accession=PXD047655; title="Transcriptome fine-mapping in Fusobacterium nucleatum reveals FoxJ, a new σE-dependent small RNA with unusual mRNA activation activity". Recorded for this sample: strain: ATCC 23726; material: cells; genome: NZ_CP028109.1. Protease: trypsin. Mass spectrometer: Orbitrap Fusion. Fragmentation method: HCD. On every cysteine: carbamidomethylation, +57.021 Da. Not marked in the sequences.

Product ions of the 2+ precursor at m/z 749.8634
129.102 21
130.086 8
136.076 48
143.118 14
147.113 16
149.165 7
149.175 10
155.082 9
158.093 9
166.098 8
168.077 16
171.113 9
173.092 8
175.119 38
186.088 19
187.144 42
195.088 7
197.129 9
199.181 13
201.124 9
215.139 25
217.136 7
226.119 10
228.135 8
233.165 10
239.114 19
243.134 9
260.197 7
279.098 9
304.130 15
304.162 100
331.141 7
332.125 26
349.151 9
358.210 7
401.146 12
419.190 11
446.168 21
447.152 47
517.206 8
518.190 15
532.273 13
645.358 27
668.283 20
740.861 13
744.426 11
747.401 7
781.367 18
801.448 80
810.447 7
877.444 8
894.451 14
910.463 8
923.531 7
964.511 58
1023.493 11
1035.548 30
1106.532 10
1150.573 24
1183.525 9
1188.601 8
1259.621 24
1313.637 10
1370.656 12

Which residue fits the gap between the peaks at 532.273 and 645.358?
The separation is 113.085, consistent with leucine or isoleucine (L/I) at residue mass 113.084.

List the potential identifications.
QGYDAYGVILDER - confident, 99%

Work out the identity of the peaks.
imm. Y (136.08), a2 (158.09), b2-H2O (168.08), y1 (175.12), b2 (186.09), int(YD) (279.10), y2 (304.16), b3-H2O (331.14), b3-NH3 (332.13), b3 (349.15), y3 (419.19), b4-H2O (446.17), b4-NH3 (447.15), b5-H2O (517.21), b5-NH3 (518.19), y4 (532.27), y5 (645.36), prec-H2O²⁺ (740.86), y6 (744.43), y7 (801.45), y8 (964.51), y9 (1035.55), y10 (1150.57), y11 (1313.64), y12 (1370.66)

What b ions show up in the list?
b2 and b3.

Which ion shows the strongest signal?
That's y2 at m/z 304.162, in other words the last 2 residues (ER), charge 1+.